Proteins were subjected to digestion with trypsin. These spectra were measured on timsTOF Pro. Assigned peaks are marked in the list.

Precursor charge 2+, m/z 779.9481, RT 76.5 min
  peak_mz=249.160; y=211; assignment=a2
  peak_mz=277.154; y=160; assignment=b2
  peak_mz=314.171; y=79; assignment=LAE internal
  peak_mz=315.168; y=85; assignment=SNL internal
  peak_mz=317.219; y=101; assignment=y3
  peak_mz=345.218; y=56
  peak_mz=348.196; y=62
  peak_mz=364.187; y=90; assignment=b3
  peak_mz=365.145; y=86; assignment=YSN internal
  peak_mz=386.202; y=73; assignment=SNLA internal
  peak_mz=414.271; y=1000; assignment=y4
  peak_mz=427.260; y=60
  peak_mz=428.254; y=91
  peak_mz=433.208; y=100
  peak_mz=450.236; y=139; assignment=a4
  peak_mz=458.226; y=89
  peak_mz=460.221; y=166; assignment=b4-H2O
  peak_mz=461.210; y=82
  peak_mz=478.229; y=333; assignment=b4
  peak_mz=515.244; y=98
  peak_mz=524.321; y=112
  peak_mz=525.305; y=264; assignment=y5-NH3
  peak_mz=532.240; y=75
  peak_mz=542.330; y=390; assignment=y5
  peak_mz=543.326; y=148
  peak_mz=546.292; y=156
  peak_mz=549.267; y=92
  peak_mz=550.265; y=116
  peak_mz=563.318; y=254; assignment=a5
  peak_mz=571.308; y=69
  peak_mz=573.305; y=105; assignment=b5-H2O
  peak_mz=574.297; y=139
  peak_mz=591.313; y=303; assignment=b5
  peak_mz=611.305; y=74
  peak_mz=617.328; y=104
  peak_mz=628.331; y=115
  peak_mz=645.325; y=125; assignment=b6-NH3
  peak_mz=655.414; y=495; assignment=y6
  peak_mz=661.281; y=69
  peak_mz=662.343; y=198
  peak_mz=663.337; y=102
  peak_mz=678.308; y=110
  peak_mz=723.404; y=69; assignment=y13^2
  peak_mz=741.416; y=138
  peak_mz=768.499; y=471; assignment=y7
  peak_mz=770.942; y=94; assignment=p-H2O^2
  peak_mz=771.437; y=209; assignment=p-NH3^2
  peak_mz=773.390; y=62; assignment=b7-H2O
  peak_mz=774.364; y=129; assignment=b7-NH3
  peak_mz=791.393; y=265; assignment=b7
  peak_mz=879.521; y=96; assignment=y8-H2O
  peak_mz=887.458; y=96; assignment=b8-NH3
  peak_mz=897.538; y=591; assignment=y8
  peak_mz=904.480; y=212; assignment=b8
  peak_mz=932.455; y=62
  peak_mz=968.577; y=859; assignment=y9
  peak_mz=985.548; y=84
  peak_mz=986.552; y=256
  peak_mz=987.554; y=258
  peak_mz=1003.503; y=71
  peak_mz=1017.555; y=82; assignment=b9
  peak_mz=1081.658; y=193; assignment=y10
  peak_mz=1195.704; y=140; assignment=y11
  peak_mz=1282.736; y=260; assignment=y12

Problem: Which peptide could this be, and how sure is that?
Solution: IYSNLAEIIQPLGK
Certainty: confident, 99%
Next best: none close

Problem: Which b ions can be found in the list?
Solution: b2, b3, b4, b5, b7, b8 and b9.

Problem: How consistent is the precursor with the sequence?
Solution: With a calculated m/z of 779.9456, the error comes to +3.2 ppm.

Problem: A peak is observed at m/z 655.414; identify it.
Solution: The signal at m/z 655.414 is annotated y6: the last 6 residues (IQPLGK), charge 1+.